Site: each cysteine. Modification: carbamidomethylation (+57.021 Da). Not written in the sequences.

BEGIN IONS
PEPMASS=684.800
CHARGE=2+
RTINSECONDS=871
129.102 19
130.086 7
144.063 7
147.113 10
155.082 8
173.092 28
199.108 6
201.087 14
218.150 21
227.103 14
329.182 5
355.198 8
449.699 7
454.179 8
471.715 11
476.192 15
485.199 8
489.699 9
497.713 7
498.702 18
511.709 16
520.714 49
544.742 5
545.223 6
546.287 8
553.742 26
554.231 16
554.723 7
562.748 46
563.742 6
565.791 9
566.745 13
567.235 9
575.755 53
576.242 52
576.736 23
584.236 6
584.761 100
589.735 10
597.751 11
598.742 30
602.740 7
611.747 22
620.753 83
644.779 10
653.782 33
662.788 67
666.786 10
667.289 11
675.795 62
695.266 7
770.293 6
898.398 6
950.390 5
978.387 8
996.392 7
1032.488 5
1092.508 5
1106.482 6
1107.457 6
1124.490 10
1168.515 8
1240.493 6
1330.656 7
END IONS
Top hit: AEPEKTEGAAEAK, carrying a calcium ion in place of two protons (+37.947 Da) at an undetermined site
Posterior probability: 0.90
Protein's organism: Homo sapiens
Observed mass: 1367.585 Da
Marked peaks: 147.11: y1 | 218.15: y2 | 546.29: y6 | 1168.52: y11 | 584.76: y11^2 | 201.09: b2 | 476.19: b9^2 | 511.71: b10^2 | 611.75: b12^2 | 129.10: y1-H2O | 130.09: y1-NH3 | 329.18: y3-H2O | 575.76: y11-H2O^2 | 576.24: y11-NH3^2 | 602.74: b12-H2O^2 | 173.09: a2 | 675.80: prec-H2O^2

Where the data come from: The sample originates from Homo sapiens. Conditions of this sample: material: lens fiber cells; extract: urea-insoluble fraction. Peptides were produced with trypsin as the protease. MS instrument: Q Exactive | fragmentation: HCD.